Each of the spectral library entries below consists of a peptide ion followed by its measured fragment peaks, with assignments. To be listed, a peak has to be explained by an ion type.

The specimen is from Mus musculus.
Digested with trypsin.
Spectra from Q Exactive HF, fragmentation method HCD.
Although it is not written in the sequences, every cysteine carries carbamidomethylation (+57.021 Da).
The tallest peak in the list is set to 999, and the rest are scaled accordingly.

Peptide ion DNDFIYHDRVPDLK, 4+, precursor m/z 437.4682
110.072 350 Imm-H
120.081 999 Imm-F
129.103 816 y1-18
130.087 461 y1-17
136.076 456 Imm-Y
147.113 626 y1
213.051 101 b2-17
213.087 142 int PD
235.108 394 int DF-28
242.187 120 y2-18
260.197 887 y2
263.103 102 int DF
273.134 87 int YH-28
301.130 193 int YH
468.257 146 y11^3
472.278 90 y4
490.271 100 y8^2
571.802 94 y9^2
842.477 85 y7
Match probability: 0.99